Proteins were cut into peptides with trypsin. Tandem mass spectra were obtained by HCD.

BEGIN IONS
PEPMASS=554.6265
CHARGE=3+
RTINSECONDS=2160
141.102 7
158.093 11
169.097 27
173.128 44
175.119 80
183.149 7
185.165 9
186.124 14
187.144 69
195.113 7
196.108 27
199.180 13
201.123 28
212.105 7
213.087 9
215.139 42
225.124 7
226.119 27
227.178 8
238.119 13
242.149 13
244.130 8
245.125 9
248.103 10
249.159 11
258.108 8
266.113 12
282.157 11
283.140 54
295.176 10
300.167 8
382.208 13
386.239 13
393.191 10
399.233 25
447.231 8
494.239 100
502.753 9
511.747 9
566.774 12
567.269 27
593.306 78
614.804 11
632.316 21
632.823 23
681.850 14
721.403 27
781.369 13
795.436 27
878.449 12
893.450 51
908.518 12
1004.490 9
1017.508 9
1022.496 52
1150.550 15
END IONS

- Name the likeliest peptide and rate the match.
    NGKVLQEGDKVTMSR (confidence 99%)

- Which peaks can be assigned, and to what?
  494.24 -> y4 | 175.12 -> y1 | 593.31 -> y5 | 283.14 -> b3-17 | 1022.50 -> y9 | 893.45 -> y8 | 173.13 -> internal VT-28 | 201.12 -> internal VT | 567.27 -> y10-17^2 | 721.40 -> y6 | 399.23 -> b4 | 632.82 -> y11^2 M+1 | 632.32 -> y11^2 | 1150.55 -> y10 | 681.85 -> y12^2 | 186.12 -> internal GK | 242.15 -> internal LQ | 382.21 -> b4-17 | 566.77 -> y10-18^2 | 158.09 -> y1-17 | 282.16 -> b3-18 | 393.19 -> y3 | 245.13 -> y2-17 | 1004.49 -> y9-18 | 511.75 -> y9^2 | 300.17 -> b3 | 244.13 -> internal DK | 258.11 -> internal QE | 447.23 -> y8^2

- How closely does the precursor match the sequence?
  Calculated m/z: 554.6262; error: +0.6 ppm.